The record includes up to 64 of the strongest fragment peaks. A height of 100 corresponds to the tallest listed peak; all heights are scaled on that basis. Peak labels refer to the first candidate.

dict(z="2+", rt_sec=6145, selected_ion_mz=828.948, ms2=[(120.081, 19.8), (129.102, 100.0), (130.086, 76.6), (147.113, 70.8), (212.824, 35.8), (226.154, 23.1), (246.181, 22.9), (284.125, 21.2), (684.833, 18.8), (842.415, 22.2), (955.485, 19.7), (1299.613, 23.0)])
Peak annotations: 147.113 = y1 +K, 246.181 = y2 +V, 226.154 = b2 +KP, 842.415 = b8, 955.485 = b9 +I, 129.102 = y1-H2O, 130.086 = y1-NH3, 284.125 = internal-PAD
Suggested sequence: KPADDMAIIVEDLVK (0.90)
PTMs: none
Molecular formula: C73H125N17O24S
Theoretical neutral mass: 1655.8804 Da
Bond coverage: 5 of 14
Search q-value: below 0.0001

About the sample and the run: The sample was obtained from Microbacterium sp. LEw-1055. The digestion used trypsin. Spectrometer: Q Exactive HF.